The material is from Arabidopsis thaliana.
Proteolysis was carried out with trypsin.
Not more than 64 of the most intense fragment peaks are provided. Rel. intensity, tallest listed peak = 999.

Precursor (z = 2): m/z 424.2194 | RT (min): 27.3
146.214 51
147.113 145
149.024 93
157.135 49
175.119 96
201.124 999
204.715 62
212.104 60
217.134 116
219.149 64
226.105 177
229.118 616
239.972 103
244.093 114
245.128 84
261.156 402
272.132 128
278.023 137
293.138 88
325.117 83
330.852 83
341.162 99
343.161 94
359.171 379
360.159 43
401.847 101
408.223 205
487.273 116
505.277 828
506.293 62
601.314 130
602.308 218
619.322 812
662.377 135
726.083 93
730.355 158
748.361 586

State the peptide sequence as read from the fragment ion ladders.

The precursor ion at m/z 424.2194 carries charge 2+, so its neutral mass is 846.424 Da.

y series, read from the C-terminus, starting from water plus a proton (19.018):
y1 147.113: +128.095 = K
y2 261.156: +114.043 = N
y3 408.223: +147.067 = F
y4 505.277: +97.054 = P
y5 619.322: +114.045 = N
y6 748.361: +129.039 = E
Mass difference, last y ion to MH+: 99.07 = V

For the b series, read from the N-terminus and start from a proton (1.007):
b2 229.118: +228.111 = maybe D + L/I, or E + V, or M + P; order not shown
b3 343.161: +114.043 = N

Assigned peptide VENPFNK, theoretical mass 846.424 Da.

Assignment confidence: confident, 99%
Annotation:
147.113 → y(1)
261.156 → y(2)
408.223 → y(3)
505.277 → y(4)
619.322 → y(5)
748.361 → y(6)
229.118 → b(2)
343.161 → b(3)
730.355 → y(6)-H2O
201.124 → a(2)
212.104 → internal NP
217.134 → internal PF-CO
244.093 → internal EN
245.128 → internal PF
359.171 → internal NPF